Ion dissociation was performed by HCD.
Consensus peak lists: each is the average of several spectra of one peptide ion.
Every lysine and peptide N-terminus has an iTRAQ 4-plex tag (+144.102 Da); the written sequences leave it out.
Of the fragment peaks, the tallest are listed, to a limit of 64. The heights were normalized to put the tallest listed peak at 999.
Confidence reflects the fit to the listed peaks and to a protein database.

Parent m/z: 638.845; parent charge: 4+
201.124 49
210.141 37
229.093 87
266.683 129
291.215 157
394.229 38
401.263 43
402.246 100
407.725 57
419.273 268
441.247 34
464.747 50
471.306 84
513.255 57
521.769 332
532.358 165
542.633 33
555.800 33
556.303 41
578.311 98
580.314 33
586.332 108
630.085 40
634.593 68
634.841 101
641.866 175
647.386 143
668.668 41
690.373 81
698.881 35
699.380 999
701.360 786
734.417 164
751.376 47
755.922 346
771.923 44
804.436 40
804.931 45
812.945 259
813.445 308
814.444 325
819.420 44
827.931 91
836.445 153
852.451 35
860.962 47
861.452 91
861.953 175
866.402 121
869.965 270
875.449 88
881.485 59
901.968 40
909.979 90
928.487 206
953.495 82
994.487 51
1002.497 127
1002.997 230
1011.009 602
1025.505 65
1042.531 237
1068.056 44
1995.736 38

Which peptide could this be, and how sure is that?
VQVDDINNIDKEFSDLQK
Match confidence: almost certain, 99%

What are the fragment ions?
y9²⁺ 699.380
b5 701.360
b15²⁺ 1011.009
y10²⁺ 755.922
b6 814.444
y11²⁺+i 813.445
y12²⁺ 869.965
y2 419.273
y11²⁺ 812.945
b8 1042.531
b15-NH3²⁺+i 1002.997
b7 928.487
y12-NH3²⁺+i 861.953
y8²⁺ 641.866
y3 532.358
y5 734.417
y1 291.215
b12²⁺ 836.445
y4 647.386
y3²⁺ 266.683
b15-NH3²⁺ 1002.497
b4 586.332
parent-NH3⁴⁺+i 634.841
y2-NH3 402.246
y12-NH3²⁺ 861.452
b12-NH3²⁺ 827.931
b13²⁺ 909.979
NN internal 229.093
b3 471.306
b14²⁺ 953.495
y9-H2O²⁺ 690.373
parent-NH3⁴⁺ 634.593
b8-NH3 1025.505
y6 881.485
y12-H2O²⁺ 860.962
y11-NH3²⁺+i 804.931
b11²⁺ 771.923
y2-H2O 401.263
y11-NH3²⁺ 804.436
y2²⁺ 210.141
y6²⁺ 441.247
y12³⁺ 580.314

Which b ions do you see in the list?
b3, b4, b5, b6, b7, b8, b11, b12, b13, b14 and b15.

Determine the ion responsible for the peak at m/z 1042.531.
The peak at m/z 1042.531 is the ion b8, which here means the first 8 residues (VQVDDINN), charge 1+.

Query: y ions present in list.
y1, y2, y3, y4, y5, y6, y8, y9, y10, y11 and y12.